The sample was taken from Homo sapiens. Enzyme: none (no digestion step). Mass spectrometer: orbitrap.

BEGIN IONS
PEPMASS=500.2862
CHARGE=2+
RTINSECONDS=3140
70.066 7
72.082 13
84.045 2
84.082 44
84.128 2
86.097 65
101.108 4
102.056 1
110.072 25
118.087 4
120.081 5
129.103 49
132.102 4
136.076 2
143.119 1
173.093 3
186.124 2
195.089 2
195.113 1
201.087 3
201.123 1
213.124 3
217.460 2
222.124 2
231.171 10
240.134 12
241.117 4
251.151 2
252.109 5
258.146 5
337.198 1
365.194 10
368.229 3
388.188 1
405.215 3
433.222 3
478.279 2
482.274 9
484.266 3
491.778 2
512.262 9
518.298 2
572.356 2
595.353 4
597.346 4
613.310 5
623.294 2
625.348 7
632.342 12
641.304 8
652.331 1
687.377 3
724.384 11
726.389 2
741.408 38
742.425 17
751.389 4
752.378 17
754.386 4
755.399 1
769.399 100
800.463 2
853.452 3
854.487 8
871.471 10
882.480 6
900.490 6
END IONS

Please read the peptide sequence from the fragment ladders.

Precursor m/z 500.2862, charge 2+, neutral mass 998.558 Da.

Stepping through the y ions from the C-terminus, beginning from water plus a proton (19.018):
y1 118.087: +99.069 = V
y2 231.171: +113.084 = L/I
y3 368.229: +137.058 = H
y? 482.274: +114.045 = maybe N, or G + G
y? 595.353: +113.079 = L/I
y? 742.425: +147.072 = F
y? 871.471: +129.046 = E
What remains between the final y ion and the whole peptide (MH+)? 128.09 = K

b series read N-terminus first; origin at a proton (1.007):
b2 258.146: +257.139 = a gap, perhaps E + K, or R + T
b3 405.215: +147.069 = F
b4 518.298: +113.083 = L/I
b? 632.342: +114.044 = maybe N, or G + G
b? 769.399: +137.057 = H
b? 882.480: +113.081 = L/I
From the final b ion to the full peptide (MH+, water subtracted): 99.07 = V

That gives KEFL<gap 114.044>HLV; these steps do not settle the rest. L is written for L/I.

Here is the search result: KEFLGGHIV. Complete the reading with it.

The gap of 114.044 is GG, calculated 114.043.
The whole peptide comes to 998.555 Da, against 998.558 measured.

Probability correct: 99%
Fragment assignments: 72.082 immonium V | 84.045 immonium E-18 | 84.082 immonium K-17 | 86.097 immonium L/I | 101.108 a1 | 102.056 immonium E | 110.072 immonium H | 118.087 y1 | 120.081 immonium F | 195.089 internal GH | 231.171 y2 | 240.134 b2-18 | 241.117 b2-17 | 251.151 internal HI | 252.109 internal GGH | 258.146 b2 | 365.194 internal LGGH | 368.229 y3 | 388.188 b3-17 | 405.215 b3 | 482.274 y5 | 491.778 parent-17^2 | 518.298 b4 | 595.353 y6 | 632.342 b6 | 741.408 a7 | 742.425 y7 | 751.389 b7-18 | 752.378 b7-17 | 769.399 b7 | 853.452 y8-18 | 854.487 a8 | 871.471 y8 | 882.480 b8